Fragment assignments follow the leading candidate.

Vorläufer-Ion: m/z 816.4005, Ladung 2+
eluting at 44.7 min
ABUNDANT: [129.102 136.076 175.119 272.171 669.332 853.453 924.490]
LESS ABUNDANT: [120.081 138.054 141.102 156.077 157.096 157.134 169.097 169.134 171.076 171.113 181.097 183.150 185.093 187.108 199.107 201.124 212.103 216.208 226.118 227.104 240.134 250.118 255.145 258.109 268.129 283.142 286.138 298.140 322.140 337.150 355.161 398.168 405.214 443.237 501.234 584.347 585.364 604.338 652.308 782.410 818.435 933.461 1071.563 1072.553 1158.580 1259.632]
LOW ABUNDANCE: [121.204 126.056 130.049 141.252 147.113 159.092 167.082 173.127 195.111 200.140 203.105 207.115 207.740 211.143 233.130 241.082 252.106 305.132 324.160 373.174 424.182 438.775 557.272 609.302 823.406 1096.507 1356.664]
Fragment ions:
272.171  y2
669.332  y6
853.453  y8
924.490  y9
175.119  y1
443.237  y4
1071.563  y10
268.129  SPT-H2O internal
120.081  immonium F
782.410  y7
1158.580  y11
199.107  PT internal
181.097  PT-H2O internal
171.113  PT-CO internal
171.076  b2-H2O
255.145  y2-NH3
398.168  PEGN internal
258.109  b3-H2O
185.093  SP internal
157.096  SP-CO internal
355.161  b4-H2O
652.308  y6-NH3
286.138  SPT internal
227.104  PE internal
1259.632  y12
212.103  NP internal
183.150  IP-CO internal
373.174  b4
1356.664  y13
211.143  IP internal
167.082  SP-H2O internal
ID: TSSPTSFAAIPEGNPR, probability 0.90
Modified residues: none
Chemical formula: C70H110N20O25
Precursor mass error: -5.3 ppm
Intensity explained: 60%
Bonds covered: 11 of 15
Order not fixed by the main ion series: T1-S3, P11-E12, G13-N14

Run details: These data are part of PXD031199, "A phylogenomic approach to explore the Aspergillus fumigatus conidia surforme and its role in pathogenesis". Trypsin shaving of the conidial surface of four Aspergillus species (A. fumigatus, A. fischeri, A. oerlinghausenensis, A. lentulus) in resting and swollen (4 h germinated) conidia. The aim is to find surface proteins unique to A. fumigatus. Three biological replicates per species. Trypsin shaving of 1e9 conidia for 5 min at 37 C, filtered, acidified, dried; nanoLC (C18, 90 min gradient) on Q Exactive HF, Top15 DDA, positive mode. Recorded for this sample: material: conidial surface peptides (trypsin shaving); medium: potato dextrose agar. The peptides result from digestion with trypsin. Tandem mass spectra were obtained on Q Exactive HF.